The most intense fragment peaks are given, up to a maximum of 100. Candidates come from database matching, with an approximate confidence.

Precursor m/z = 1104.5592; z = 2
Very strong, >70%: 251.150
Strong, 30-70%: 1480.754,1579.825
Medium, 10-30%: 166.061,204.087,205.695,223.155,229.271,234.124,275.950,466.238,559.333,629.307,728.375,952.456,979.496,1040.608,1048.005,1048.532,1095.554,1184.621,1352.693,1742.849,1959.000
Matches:
- LHNTYVGASEKETELEFLK	90%
Elemental formula: C99H154N24O33; Theoretical neutral mass: 2207.1110 Da; Precursor mass error: -3.2 ppm; Bonds covered: 6 of 18; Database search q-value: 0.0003; Protein: Tyrosine-protein phosphatase non-receptor type 13 (PTPN13, Q12923); Residues: 750-768; Species: Homo sapiens; Neutral mass: 2207.104 Da; Residues whose order the peaks leave open: N3-T4, G7-A8, S9-K19
Fragment ions:
1352.69	y11
1480.75	y13
1579.83	y14
979.50	y17++
1048.01	y18++
251.15	b2
466.24	b4
629.31	b5
728.38	b6
223.16	a2
1095.55	precursor-H2O++

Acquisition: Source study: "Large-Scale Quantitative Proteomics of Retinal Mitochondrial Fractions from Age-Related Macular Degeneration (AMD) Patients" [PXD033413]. Source species: Homo sapiens. Sample conditions: material: retinal pigment epithelium, organelle-enriched fraction; clinical group: no AMD (Minnesota Grading System stage 1). Enzymatic digestion was performed using trypsin. The mass spectrometer used for acquisition was Orbitrap Fusion Lumos.